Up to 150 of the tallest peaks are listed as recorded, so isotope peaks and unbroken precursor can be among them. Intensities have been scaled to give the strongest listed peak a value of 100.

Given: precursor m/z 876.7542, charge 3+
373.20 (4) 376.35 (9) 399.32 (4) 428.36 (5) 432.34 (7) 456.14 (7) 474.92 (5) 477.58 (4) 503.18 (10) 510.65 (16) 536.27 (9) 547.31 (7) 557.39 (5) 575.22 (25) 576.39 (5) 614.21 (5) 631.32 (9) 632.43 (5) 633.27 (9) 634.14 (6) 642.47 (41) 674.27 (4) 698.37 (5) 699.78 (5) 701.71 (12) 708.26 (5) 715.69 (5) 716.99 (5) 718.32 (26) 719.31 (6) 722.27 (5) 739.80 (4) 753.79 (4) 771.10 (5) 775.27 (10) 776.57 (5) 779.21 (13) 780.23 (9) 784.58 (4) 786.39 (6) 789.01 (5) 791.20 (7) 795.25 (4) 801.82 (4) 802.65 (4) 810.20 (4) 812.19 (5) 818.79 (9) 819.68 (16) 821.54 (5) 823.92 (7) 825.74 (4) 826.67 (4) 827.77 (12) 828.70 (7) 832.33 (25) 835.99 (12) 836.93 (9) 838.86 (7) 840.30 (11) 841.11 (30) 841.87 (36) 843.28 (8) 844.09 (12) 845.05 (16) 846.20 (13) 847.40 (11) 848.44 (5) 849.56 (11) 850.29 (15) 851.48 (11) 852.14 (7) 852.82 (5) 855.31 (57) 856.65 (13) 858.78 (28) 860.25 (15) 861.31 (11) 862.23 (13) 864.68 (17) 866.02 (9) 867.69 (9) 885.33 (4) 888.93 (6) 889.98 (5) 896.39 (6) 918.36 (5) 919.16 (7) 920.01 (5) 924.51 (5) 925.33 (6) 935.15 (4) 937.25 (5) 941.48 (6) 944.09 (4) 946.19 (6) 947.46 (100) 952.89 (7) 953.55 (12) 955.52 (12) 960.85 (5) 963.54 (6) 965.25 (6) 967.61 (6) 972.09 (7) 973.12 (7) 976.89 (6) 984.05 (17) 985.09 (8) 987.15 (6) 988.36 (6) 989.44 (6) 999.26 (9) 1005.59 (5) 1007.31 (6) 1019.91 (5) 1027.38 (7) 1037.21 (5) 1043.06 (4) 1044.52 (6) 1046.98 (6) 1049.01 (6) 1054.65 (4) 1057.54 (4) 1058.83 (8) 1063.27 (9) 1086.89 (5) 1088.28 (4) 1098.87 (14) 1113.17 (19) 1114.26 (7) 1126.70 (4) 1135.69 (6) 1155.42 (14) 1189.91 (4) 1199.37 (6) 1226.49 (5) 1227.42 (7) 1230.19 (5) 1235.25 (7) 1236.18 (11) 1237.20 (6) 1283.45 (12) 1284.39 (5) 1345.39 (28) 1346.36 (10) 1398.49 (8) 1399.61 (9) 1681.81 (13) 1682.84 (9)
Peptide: [TMT6plex]-QGC[Carbamidomethyl]PFQPWDGLEEHSQALSGR [0.99]
Mods: a TMT 6/10/11-plex tag on the N-terminus and carbamidomethylation on C3
Precursor mass error: +0.7 ppm
Share of listed intensity explained: 34%
Bond coverage: 12 of 20
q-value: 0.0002
Identified fragments:
ion	m/z
y4	432.34
y5	503.18
y6	631.32
y7	718.32
y8	855.31
y11	1226.49
y12	1283.45
y12 2+	642.47
y13	1398.49
y13 2+	699.78
y15	1681.81
y15 2+	841.87
b3	575.22
b6	947.46
b7	1044.52
b9	1345.39
b10 2+	701.71
b15 2+	999.26
b16 2+	1063.27
b18 2+	1155.42
y12-H2O 2+	633.27
a3	547.31
b3 13C	576.39
y6 13C	632.43
y7 13C	719.31
y12 13C	1284.39
b9 13C	1346.36
y15 13C	1682.84

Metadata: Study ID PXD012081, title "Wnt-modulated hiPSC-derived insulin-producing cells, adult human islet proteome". The biological material was derived from Homo sapiens. The sample: run type: fraction series; material: hiPSC-derived pancreatic endocrine cells and adult pancreatic islets (mixed in TMT pool); extract: basic pH reversed-phase peptide fraction. Digestion of the proteins employed trypsin. Tandem mass spectra were obtained on Orbitrap Fusion by means of CID fragmentation. Expect fragment mass errors of up to 0.5 m/z.